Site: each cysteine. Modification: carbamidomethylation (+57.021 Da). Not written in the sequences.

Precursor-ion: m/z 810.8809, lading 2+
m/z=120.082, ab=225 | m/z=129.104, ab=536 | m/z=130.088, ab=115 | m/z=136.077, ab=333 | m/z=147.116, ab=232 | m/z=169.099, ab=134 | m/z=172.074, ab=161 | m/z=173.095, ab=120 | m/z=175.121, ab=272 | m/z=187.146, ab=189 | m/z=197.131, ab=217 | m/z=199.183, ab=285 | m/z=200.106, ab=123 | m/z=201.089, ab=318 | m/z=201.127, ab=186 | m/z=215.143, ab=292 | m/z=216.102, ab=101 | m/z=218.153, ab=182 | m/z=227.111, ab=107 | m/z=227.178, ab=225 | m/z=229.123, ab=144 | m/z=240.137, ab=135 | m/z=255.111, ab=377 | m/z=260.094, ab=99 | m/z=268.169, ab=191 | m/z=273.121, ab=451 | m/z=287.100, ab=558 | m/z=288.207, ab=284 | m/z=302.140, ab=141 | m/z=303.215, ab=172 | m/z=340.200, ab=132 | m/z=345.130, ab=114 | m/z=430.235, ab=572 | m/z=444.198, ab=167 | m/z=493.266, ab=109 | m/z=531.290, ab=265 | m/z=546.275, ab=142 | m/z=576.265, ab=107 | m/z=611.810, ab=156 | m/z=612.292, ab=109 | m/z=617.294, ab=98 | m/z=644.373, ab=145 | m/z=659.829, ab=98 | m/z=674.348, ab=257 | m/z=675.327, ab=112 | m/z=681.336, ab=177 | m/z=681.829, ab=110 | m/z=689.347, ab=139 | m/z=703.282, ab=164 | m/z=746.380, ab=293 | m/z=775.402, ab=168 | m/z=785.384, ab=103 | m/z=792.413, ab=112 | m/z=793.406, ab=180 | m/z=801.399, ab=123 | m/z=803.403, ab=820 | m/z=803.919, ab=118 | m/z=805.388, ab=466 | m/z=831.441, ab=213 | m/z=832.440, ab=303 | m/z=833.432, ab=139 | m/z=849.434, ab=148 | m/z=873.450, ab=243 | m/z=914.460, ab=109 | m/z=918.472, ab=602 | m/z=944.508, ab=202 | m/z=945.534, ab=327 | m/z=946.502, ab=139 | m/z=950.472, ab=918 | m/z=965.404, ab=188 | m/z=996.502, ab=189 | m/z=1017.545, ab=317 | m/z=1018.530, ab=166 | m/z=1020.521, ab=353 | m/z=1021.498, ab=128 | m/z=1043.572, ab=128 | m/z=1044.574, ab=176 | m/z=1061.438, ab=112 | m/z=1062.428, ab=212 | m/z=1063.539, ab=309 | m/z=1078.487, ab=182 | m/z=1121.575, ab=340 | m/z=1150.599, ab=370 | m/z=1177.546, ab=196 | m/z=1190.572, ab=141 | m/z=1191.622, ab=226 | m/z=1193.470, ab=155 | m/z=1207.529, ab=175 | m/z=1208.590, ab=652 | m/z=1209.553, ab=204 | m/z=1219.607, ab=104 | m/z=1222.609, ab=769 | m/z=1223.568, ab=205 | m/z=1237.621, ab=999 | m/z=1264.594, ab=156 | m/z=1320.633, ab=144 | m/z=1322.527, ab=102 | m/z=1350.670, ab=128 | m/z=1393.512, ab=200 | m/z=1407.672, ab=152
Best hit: SGDPSCVIMQNWAR
Confidence: very likely
Mods: only the fixed ones
Calculated mass: 1619.7184 Da
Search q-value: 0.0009
Protein match: Spliceosome associated factor 3, U4/U6 recycling protein (SART3, Q15020)
Position in protein: 467-480
Organism: Homo sapiens
Specificity: one end was not made by the enzyme
Residues the ladder does not order: S1-D3, S5-C6, N11-A13
Identified fragments: 175.121 -> y1, 546.275 -> y4, 674.348 -> y5, 805.388 -> y6, 918.472 -> y7, 1017.545 -> y8, 1264.594 -> y10, 681.336 -> y11^2, 260.094 -> b3, 703.282 -> b7

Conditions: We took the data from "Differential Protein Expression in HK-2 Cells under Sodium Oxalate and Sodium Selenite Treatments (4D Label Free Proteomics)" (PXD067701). Sample species: Homo sapiens. The sample: strain: HK-2; material: cells; treatment: sodium oxalate. For digestion, trypsin was used. The instrument in this experiment was Q Exactive; ions were fragmented by HCD.